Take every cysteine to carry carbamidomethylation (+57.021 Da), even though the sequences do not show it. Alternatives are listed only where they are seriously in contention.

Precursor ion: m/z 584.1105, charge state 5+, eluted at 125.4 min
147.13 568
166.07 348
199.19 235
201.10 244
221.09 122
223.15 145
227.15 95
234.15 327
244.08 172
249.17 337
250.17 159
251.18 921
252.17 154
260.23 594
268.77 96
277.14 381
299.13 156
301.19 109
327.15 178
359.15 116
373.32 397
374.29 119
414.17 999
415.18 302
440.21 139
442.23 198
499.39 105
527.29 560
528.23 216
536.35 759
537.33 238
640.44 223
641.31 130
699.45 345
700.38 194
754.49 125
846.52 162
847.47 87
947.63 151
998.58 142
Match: IHYLLNEDIMKNEKDLTFYYLIK, 99%
Modified residues: none | Formula: C137H210N30O38S | Theoretical neutral mass: 2915.5143 Da | Mass error: +0.6 ppm | Intensity explained: 68% | Bond coverage: 14 of 22 | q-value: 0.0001 | Protein: Pregnancy zone protein (Pzp, Q61838) | Position in protein: 477-499 | Residues the ladder does not order: I1-H2, I9-L16
Identified fragments: y1 (147.13); a2 (223.15); b2 (251.18); y2 (260.23); y4^2 (268.77); y3 (373.32); y3+i (374.29); b3 (414.17); b3+i (415.18); b7^2 (442.23); b4 (527.29); b4+i (528.23); y4 (536.35); y4+i (537.33); b5 (640.44); y5 (699.45); y5+i (700.38); b6 (754.49); y6 (846.52); y6+i (847.47); y7 (947.63); b8 (998.58)

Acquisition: The sample is from Mus musculus. Cleaved with trypsin. Fragment masses are of low resolution, good to about 0.5 m/z.